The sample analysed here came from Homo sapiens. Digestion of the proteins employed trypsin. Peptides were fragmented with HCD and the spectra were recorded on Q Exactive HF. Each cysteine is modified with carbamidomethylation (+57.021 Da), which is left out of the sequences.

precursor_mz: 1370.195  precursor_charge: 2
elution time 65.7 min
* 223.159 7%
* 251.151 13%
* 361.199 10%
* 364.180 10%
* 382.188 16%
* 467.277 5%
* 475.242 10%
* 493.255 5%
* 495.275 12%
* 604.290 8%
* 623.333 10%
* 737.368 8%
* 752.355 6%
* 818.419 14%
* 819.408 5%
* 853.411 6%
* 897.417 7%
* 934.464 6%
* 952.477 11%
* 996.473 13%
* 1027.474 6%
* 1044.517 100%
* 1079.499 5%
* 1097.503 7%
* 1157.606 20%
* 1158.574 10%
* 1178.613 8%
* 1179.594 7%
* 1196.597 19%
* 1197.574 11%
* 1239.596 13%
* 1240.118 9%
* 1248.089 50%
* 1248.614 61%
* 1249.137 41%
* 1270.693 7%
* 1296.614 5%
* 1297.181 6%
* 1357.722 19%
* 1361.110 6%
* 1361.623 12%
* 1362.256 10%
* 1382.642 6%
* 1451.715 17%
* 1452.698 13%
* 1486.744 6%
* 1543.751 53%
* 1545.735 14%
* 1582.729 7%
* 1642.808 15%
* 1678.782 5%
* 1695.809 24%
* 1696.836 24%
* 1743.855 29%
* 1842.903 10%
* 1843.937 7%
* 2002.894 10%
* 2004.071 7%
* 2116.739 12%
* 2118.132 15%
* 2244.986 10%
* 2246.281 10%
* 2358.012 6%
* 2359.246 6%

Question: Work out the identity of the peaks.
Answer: y2 (361.20); y3 (475.24); y4 (604.29); y6 (818.42); y8 (1044.52); y9 (1157.61); y10 (1270.69); y11 (1357.72); y12 (1486.74); y13 (1543.75); y20++ (1179.59); b3 (382.19); b4 (495.28); b5 (623.33); b6 (737.37); b7 (897.42); b8 (996.47); b9 (1097.50); b10 (1196.60); b12 (1382.64); y8-NH3 (1027.47); y21-NH3++ (1239.60); b3-H2O (364.18); b9-H2O (1079.50); b17-H2O++ (952.48); a4 (467.28); internal HL (251.15); internal HLQN (493.26)

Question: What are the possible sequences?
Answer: FPHLQNCVTVGESLLPETLENWR
Confidence: high